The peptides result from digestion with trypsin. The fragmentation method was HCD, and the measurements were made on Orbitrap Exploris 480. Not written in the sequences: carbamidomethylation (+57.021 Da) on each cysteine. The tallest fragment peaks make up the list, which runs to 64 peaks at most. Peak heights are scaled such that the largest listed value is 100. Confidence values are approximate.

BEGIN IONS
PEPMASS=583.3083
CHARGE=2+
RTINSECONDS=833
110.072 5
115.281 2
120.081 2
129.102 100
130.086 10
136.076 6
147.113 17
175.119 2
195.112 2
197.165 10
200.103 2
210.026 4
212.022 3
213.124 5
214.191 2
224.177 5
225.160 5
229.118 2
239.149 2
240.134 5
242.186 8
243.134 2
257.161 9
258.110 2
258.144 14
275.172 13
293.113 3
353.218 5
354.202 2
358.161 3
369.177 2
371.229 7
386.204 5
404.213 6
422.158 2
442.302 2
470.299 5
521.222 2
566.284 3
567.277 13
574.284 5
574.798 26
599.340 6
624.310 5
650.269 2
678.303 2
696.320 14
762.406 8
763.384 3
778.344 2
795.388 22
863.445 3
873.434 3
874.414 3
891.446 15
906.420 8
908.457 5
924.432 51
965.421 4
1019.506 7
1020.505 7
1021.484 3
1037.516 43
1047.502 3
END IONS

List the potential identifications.
1. KLEVEYEQK, confident

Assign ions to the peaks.
  129.102 y1-H2O
  130.086 y1-NH3
  136.076 immonium Y
  147.113 y1
  214.191 a2
  224.177 b2-H2O
  225.160 b2-NH3
  229.118 internal-EV
  242.186 b2
  243.134 internal-LE
  257.161 y2-H2O
  258.110 internal-EQ
  258.144 y2-NH3
  275.172 y2
  293.113 internal-EY
  353.218 b3-H2O
  354.202 b3-NH3
  358.161 internal-EVE
  371.229 b3
  386.204 y3-H2O
  404.213 y3
  422.158 internal-EYE
  442.302 a4
  470.299 b4
  521.222 internal-EVEY
  567.277 y4
  574.798 precursor-NH3^2+
  599.340 b5
  678.303 y5-H2O
  696.320 y5
  762.406 b6
  795.388 y6
  873.434 b7-H2O
  874.414 b7-NH3
  891.446 b7
  906.420 y7-H2O
  924.432 y7
  1019.506 b8
  1020.505 b8 iso1
  1037.516 y8

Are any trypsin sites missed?
Uncut after K1; total 1.

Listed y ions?
y1, y2, y3, y4, y5, y6, y7 and y8.